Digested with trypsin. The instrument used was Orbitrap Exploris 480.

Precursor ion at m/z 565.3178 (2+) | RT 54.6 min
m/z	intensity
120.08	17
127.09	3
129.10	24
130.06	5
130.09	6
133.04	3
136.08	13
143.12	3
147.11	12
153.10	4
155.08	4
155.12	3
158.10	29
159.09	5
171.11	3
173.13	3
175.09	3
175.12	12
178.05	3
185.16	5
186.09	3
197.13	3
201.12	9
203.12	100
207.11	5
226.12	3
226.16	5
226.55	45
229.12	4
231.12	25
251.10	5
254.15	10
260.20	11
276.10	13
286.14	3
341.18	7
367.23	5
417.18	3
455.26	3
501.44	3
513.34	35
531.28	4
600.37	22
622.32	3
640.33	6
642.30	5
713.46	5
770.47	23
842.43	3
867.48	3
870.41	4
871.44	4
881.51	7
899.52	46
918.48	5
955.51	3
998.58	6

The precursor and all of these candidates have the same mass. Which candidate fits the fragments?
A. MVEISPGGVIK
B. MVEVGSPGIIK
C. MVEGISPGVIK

Best fit: C

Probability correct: 99%
Peaks accounted for: [(127.09, "int. PG-CO"), (129.10, "y1-H2O"), (130.09, "y1-NH3"), (143.12, "int. GI-CO"), (147.11, "y1"), (155.08, "int. PG"), (171.11, "int. GI"), (173.13, "int. IS-CO"), (201.12, "int. IS"), (203.12, "a2"), (229.12, "int. VE"), (231.12, "b2"), (254.15, "int. PGV"), (260.20, "y2"), (341.18, "int. SPGV"), (367.23, "int. PGVI"), (417.18, "b4"), (513.34, "y5"), (600.37, "y6"), (713.46, "y7"), (770.47, "y8"), (881.51, "y9-H2O"), (899.52, "y9"), (998.58, "y10")]